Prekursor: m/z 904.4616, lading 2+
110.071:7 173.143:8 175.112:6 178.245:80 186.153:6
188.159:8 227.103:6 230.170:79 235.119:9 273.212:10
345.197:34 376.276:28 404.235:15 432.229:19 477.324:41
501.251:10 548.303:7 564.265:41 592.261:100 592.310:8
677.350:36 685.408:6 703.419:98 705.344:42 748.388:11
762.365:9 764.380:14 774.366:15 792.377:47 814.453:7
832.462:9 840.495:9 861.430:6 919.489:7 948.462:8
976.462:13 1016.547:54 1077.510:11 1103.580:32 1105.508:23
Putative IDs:
1. [TMT6plex]-DSC[Carbamidomethyl]ISPSEPETK[TMT6plex], 99%
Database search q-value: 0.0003
Protein match: E3 ubiquitin-protein ligase DTX3L (DTX3L, Q8TDB6)
Position in protein: 217-228
Peak labels: 376.276 (y1 +K[TMT6plex]) | 477.324 (y2 +T) | 703.419 (y4 +PE) | 832.462 (y5 +E) | 919.489 (y6 +S) | 1016.547 (y7 +P) | 1103.580 (y8 +S) | 345.197 (b1 +[TMT6plex]-D) | 432.229 (b2 +S) | 592.261 (b3 +C[Carbamidomethyl]) | 705.344 (b4 +I) | 792.377 (b5 +S) | 976.462 (b7 +PS) | 1105.508 (b8 +E) | 685.408 (y4-18) | 814.453 (y5-18) | 774.366 (b5-18) | 404.235 (a2) | 564.265 (a3) | 677.350 (a4) | 764.380 (a5) | 948.462 (a7) | 1077.510 (a8) | 227.103 (int EP) | 230.170 (cleaved tag)

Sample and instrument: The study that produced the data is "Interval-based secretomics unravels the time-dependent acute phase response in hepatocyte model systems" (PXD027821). Taxon: Homo sapiens. Sample conditions: material: secretome (cell culture supernatant). Digestion was done with trypsin. The measurements were made on Q Exactive.